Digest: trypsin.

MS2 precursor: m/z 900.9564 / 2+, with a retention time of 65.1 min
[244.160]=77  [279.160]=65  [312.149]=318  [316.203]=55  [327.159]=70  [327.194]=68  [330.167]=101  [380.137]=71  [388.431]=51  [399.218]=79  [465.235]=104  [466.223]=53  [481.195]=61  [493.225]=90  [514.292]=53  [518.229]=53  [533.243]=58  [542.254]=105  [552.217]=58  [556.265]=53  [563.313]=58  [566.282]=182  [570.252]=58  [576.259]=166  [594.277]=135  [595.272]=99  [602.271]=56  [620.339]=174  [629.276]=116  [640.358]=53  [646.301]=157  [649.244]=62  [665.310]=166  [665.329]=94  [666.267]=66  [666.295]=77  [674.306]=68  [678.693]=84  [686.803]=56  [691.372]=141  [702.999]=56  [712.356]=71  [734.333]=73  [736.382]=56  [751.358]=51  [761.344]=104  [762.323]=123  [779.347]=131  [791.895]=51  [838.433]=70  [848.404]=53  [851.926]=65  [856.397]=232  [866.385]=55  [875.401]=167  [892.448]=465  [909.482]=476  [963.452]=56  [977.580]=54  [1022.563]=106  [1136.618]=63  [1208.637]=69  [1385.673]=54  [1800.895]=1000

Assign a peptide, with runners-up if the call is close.
LSQ[Deamidated]YTANIAFAGFTAPK
P(correct): 0.95

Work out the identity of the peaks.
563.313 = y5, 620.339 = y6, 691.372 = y7, 838.433 = y8, 909.482 = y9, 1022.563 = y10, 1136.618 = y11, 736.382 = y14^2+, 330.167 = b3, 493.225 = b4, 594.277 = b5, 665.310 = b6, 779.347 = b7, 892.448 = b8, 1385.673 = b13, 399.218 = y4-NH3, 791.895 = y15-H2O^2+, 576.259 = b5-H2O, 761.344 = b7-H2O, 762.323 = b7-NH3, 875.401 = b8-NH3, 465.235 = a4, 566.282 = a5, 751.358 = a7, 481.195 = internal-SQ[Deamidated]YT

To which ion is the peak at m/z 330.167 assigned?
m/z 330.167 is labelled b3, which refers to the first 3 residues (LSQ), charge 1+.

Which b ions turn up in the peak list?
b3, b4, b5, b6, b7, b8 and b13.

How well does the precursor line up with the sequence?
The calculated value is m/z 900.9620, and the resulting error is -6.2 ppm.

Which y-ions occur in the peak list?
y5, y6, y7, y8, y9, y10, y11 and y14.